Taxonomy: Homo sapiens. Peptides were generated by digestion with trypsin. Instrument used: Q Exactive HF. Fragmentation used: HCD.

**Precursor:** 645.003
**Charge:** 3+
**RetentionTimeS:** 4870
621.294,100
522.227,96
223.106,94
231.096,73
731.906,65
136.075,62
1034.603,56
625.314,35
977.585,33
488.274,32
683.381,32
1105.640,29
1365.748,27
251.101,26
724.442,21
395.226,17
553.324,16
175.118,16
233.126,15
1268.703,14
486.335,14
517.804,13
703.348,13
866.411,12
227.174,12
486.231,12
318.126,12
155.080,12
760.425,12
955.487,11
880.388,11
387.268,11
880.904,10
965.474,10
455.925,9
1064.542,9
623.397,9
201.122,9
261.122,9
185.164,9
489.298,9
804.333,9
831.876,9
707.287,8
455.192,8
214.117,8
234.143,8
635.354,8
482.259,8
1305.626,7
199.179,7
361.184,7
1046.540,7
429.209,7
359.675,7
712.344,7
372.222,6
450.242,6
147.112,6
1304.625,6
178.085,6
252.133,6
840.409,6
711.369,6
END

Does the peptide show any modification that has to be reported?
No.

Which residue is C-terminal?
The residue is arginine (R).

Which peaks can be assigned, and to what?
y1 +R 175.118; y3 +IV 387.268; y4 +V 486.335; y5 +H 623.397; y6 +T 724.442; y9 +PGV 977.585; y9^2 489.298; y10 +G 1034.603; y10^2 517.804; y11 +A 1105.640; y11^2 553.324; y12 +Y 1268.703; y13 +P 1365.748; y13^2 683.381; y14^2 +P 731.906; y15^2 +G 760.425; b2 +SY 251.101; a2 223.106; int GP 155.080; int VT 201.122; int PY-CO 233.126; int GPP 252.133; int PY 261.122; int PPYA 429.209; int PPYAG 486.231; imm Y 136.075

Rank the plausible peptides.
SYYGPPYAGPGVTHVIVR [0.99]
Likely also present: RSYDVPPPPMEPDHPFYSNISK/4 at m/z 644.06, with y1 147.112; y2 234.143; b4 522.227; b5 621.294; y8 955.487; y11 1304.625